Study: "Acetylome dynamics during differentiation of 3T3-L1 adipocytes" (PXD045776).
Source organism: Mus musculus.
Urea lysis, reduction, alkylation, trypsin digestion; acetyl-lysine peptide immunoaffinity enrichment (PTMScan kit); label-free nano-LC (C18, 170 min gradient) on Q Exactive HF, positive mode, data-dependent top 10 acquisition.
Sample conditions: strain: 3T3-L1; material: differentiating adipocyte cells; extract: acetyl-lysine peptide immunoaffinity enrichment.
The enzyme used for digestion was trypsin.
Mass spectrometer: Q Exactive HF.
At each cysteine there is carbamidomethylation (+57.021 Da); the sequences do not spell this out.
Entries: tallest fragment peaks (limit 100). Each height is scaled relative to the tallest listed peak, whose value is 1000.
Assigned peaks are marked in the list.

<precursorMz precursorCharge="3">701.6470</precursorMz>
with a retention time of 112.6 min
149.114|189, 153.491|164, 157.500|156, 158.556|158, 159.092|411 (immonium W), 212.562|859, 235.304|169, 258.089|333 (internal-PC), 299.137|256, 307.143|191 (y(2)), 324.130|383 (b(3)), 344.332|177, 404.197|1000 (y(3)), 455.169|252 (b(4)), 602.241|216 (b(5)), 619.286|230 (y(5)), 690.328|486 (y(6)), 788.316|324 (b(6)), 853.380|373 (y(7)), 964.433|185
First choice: DAHMFWWLYYATNPCK (confident, 99%)
Chemical formula: C100H131N23O24S2; Calculated monoisotopic mass: 2101.9179 Da; Precursor mass error: +0.6 ppm; Matched intensity: 64%; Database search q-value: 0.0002; From protein: Retinoid-inducible serine carboxypeptidase (Scpep1, Q920A5); Precursor neutral mass: 2101.919 Da; Stretches of unproven order: D1-H3, W7-Y9, T12-N13, C15-K16